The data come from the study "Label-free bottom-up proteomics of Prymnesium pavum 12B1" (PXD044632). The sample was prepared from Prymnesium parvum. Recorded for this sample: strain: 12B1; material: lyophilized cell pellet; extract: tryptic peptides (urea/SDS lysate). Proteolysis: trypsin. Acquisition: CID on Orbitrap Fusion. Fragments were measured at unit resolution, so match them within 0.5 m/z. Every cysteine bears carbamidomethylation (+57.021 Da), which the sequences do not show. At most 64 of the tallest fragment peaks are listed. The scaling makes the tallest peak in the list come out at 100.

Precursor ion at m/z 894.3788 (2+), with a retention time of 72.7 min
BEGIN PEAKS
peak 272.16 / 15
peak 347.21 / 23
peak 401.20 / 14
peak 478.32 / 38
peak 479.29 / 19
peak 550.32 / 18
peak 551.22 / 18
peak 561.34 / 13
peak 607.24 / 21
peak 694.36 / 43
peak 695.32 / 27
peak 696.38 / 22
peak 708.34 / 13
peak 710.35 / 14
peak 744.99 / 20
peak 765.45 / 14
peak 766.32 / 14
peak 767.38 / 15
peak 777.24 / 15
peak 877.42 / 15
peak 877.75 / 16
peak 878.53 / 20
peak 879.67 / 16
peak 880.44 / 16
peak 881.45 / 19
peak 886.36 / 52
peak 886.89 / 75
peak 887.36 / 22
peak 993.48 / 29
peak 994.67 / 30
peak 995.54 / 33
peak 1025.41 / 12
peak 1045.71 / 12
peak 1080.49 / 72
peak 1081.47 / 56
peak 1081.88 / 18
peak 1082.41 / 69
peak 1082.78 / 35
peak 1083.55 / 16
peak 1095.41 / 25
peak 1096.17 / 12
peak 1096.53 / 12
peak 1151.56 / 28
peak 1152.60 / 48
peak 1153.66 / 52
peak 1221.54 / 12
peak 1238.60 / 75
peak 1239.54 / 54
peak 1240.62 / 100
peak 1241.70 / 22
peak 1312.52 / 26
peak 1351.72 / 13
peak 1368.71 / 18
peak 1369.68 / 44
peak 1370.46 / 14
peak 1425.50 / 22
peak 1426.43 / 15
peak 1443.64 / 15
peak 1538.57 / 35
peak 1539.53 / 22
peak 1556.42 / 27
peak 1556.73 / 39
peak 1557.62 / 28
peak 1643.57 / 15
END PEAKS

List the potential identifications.
MSAMESASNNASEMISK
Est. probability: 98%

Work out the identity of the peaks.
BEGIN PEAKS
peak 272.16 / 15 b3-18
peak 347.21 / 23 y3
peak 401.20 / 14 ?
peak 478.32 / 38 y4
peak 479.29 / 19 ?
peak 550.32 / 18 b5
peak 551.22 / 18 ?
peak 561.34 / 13 ?
peak 607.24 / 21 y5
peak 694.36 / 43 y6
peak 695.32 / 27 ?
peak 696.38 / 22 ?
peak 708.34 / 13 b7
peak 710.35 / 14 ?
peak 744.99 / 20 ?
peak 765.45 / 14 y7
peak 766.32 / 14 ?
peak 767.38 / 15 ?
peak 777.24 / 15 b8-18
peak 877.42 / 15 ?
peak 877.75 / 16 ?
peak 878.53 / 20 ?
peak 879.67 / 16 ?
peak 880.44 / 16 ?
peak 881.45 / 19 ?
peak 886.36 / 52 precursor-17^2
peak 886.89 / 75 ?
peak 887.36 / 22 ?
peak 993.48 / 29 y9
peak 994.67 / 30 ?
peak 995.54 / 33 ?
peak 1025.41 / 12 ?
peak 1045.71 / 12 ?
peak 1080.49 / 72 y10
peak 1081.47 / 56 y10 13C
peak 1081.88 / 18 ?
peak 1082.41 / 69 ?
peak 1082.78 / 35 ?
peak 1083.55 / 16 ?
peak 1095.41 / 25 ?
peak 1096.17 / 12 ?
peak 1096.53 / 12 ?
peak 1151.56 / 28 y11
peak 1152.60 / 48 ?
peak 1153.66 / 52 ?
peak 1221.54 / 12 y12-17
peak 1238.60 / 75 y12
peak 1239.54 / 54 y12 13C
peak 1240.62 / 100 ?
peak 1241.70 / 22 ?
peak 1312.52 / 26 ?
peak 1351.72 / 13 ?
peak 1368.71 / 18 ?
peak 1369.68 / 44 ?
peak 1370.46 / 14 ?
peak 1425.50 / 22 ?
peak 1426.43 / 15 ?
peak 1443.64 / 15 ?
peak 1538.57 / 35 ?
peak 1539.53 / 22 ?
peak 1556.42 / 27 ?
peak 1556.73 / 39 ?
peak 1557.62 / 28 ?
peak 1643.57 / 15 ?
END PEAKS

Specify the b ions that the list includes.
b5 and b7.

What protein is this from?
ATP synthase subunit gamma (AB1Y20_003117, A0AB34JB12), residues 232 to 248.

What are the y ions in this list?
y3, y4, y5, y6, y7, y9, y10, y11 and y12.